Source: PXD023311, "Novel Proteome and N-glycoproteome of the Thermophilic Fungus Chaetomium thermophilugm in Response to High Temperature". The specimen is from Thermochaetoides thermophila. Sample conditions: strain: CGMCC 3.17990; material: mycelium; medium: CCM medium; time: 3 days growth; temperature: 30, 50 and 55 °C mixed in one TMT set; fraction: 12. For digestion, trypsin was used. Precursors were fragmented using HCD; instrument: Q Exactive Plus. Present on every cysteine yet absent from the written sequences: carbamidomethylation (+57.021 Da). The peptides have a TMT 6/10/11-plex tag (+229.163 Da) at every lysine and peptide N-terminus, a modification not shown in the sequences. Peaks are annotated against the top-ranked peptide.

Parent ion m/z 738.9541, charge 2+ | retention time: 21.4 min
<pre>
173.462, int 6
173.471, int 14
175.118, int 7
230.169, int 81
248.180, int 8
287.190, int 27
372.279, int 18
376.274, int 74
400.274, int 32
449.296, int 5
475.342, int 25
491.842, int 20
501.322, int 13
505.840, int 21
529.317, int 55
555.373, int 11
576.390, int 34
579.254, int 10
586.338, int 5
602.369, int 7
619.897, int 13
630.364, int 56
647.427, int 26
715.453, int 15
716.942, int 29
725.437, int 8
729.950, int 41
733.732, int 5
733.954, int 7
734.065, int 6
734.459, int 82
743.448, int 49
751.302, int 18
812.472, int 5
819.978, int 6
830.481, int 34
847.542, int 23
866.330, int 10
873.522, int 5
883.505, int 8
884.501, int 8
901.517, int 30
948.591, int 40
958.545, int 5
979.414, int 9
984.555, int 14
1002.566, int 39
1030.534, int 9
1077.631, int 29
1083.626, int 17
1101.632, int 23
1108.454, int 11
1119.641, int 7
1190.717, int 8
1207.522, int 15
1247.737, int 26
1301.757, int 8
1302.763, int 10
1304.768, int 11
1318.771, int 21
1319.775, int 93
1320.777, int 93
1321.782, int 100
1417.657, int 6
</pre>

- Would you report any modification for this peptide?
  No, none to report.

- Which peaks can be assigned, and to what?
  376.27 y1 | 475.34 y2 | 576.39 y3 | 647.43 y4 | 734.46 y5 | 847.54 y6 | 948.59 y7 | 1077.63 y8 | 1190.72 y9 | 287.19 b1 | 400.27 b2 | 529.32 b3 | 630.36 b4 | 743.45 b5 | 830.48 b6 | 901.52 b7 | 1002.57 b8 | 1101.63 b9 | 725.44 b5-H2O | 812.47 b6-H2O | 883.51 b7-H2O | 984.56 b8-H2O | 1083.63 b9-H2O | 372.28 a2 | 501.32 a3 | 602.37 a4 | 715.45 a5 | 873.52 a7 | 729.95 parent-H2O^2+ | 230.17 tag ion | 884.50 b7-H2O iso1

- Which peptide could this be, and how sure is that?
  * GLETISATVK | 99%

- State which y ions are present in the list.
  y1, y2, y3, y4, y5, y6, y7, y8 and y9.

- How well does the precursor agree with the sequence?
  m/z (calc) = 738.9555; error = -1.9 ppm.

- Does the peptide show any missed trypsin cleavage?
  No.

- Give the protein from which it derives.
  Dihydrolipoyllysine-residue acetyltransferase component of pyruvate dehydrogenase complex, mitochondrial (CTHT_0032020, G0S4X6, Chaetomium thermophilum), residues 341 to 350.